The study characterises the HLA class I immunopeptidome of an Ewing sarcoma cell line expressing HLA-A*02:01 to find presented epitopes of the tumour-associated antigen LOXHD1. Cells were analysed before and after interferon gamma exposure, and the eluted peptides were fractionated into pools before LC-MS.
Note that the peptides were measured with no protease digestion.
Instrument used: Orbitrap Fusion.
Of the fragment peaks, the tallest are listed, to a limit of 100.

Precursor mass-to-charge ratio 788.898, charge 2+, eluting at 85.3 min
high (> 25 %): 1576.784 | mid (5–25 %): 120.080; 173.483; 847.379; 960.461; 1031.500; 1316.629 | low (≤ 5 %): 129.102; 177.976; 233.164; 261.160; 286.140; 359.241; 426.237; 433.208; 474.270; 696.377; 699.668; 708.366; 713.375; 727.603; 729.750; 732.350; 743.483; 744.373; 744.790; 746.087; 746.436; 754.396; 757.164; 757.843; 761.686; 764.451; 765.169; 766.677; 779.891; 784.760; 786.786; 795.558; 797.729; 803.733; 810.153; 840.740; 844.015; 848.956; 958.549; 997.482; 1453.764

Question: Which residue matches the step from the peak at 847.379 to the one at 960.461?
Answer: Between the peaks lies a gap of 113.082, matching leucine or isoleucine (L/I), for which the residue mass is 113.084.

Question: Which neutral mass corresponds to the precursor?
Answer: 1575.781 Da, the result of (m/z minus 1.00728) times 2.

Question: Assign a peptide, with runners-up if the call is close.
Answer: FLGDIALDEEDLRA
ID confidence: 99%

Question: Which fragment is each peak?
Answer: imm. F at 120.080 | a_2 at 233.164 | b_2 at 261.160 | LGD internal at 286.140 | y_3 at 359.241 | b_4 at 433.208 | y_4 at 474.270 | y_6 at 732.350 | b_13++ at 744.373 | precursor-H2O++ at 779.891 | y_7 at 847.379 | y_8 at 960.461 | y_9 at 1031.500 | y_12 at 1316.629 | precursor at 1576.784

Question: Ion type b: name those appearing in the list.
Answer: b2, b4 and b13.

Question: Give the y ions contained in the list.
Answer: y3, y4, y6, y7, y8, y9 and y12.

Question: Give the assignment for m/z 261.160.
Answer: Ion: b_2. m/z: 261.160. Corresponds to the first 2 residues (FL), charge 1+.